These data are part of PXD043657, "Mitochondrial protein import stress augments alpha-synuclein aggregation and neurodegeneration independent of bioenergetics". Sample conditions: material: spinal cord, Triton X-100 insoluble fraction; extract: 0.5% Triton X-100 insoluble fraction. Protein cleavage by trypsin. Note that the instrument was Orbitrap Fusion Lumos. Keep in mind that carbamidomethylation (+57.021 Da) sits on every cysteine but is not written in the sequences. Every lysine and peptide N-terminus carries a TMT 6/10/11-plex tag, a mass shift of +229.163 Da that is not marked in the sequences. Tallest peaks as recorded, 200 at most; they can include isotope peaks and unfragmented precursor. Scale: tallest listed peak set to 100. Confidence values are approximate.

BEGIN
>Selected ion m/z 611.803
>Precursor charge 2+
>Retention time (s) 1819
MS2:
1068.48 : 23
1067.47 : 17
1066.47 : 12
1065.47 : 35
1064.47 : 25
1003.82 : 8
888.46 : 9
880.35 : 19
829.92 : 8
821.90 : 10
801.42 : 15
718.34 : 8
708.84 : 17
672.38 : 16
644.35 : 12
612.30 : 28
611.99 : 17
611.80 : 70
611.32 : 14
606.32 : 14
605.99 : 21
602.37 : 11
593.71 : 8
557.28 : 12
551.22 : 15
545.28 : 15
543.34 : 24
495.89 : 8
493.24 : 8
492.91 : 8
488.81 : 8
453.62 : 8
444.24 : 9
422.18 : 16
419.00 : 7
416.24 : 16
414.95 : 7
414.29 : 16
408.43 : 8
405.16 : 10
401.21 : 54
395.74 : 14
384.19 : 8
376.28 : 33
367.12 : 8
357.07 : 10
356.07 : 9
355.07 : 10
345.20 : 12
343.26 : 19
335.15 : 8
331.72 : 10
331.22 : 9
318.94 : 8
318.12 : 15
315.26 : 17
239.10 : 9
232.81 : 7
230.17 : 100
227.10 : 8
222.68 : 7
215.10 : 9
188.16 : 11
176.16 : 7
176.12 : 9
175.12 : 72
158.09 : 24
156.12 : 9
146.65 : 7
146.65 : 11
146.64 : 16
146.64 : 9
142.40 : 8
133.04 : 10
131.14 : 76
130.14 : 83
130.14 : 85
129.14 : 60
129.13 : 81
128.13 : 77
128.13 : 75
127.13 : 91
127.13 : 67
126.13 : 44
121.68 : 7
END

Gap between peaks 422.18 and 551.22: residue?
The two peaks differ by 129.04; this matches glutamate (E), residue mass 129.04.

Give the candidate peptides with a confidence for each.
LAEEESCR (firm)

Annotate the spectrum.
126.13 reporter; 127.13 reporter; 127.13 reporter; 128.13 reporter; 128.13 reporter; 129.13 reporter; 129.14 reporter; 130.14 reporter; 130.14 reporter; 131.14 reporter; 133.04 immonium C(cam); 158.09 y1-NH3; 175.12 y1; 176.12 y1 isotope; 230.17 whole tag; 315.26 a1; 318.12 y2-NH3; 335.15 y2; 343.26 b1; 405.16 y6++; 414.29 b2; 422.18 y3; 543.34 b3; 551.22 y4; 611.80 prec++; 612.30 prec++ isotope; 672.38 b4; 801.42 b5; 880.35 y7; 888.46 b6

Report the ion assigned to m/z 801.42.
m/z 801.42 is labelled b5, which refers to the first 5 residues (LAEEE), charge 1+.

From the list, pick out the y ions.
y1, y2, y3, y4, y6 and y7.

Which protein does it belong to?
Golgi apparatus protein 1 (Glg1, Q61543), residues 108 to 115.

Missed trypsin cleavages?
No missed sites.